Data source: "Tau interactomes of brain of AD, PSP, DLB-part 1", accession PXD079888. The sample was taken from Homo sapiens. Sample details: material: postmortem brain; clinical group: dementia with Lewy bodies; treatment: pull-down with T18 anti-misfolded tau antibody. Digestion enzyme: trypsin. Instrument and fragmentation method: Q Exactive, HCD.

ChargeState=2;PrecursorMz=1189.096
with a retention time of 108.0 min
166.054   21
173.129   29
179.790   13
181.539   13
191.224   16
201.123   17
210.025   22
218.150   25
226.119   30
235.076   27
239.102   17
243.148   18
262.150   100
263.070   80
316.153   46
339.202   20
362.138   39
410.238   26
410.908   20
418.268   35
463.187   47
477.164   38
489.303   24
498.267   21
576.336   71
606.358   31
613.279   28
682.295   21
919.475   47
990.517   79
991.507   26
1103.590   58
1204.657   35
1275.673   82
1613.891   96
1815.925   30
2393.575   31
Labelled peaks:
m/z 218.150: y2
m/z 418.268: y4
m/z 489.303: y5
m/z 576.336: y6
m/z 919.475: y9
m/z 990.517: y10
m/z 1103.590: y11
m/z 1204.657: y12
m/z 1275.673: y13
m/z 1613.891: y16
m/z 1815.925: y18
m/z 201.123: b2
m/z 316.153: b3
m/z 463.187: b4
m/z 613.279: b6-64
m/z 173.129: a2
m/z 226.119: PQ internal
m/z 235.076: DM(ox)-28 internal
m/z 263.070: DM(ox) internal
m/z 339.202: PQL internal
m/z 362.138: DM(ox)V internal
m/z 410.238: PQLA internal
m/z 477.164: DM(ox)VD internal
Peptide call: SIDM(ox)VDSPQLATLADEVSASLAK (0.99)
Modifications: oxidation on M4 | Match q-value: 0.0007 | Organism: Homo sapiens | Measured neutral mass: 2376.177 Da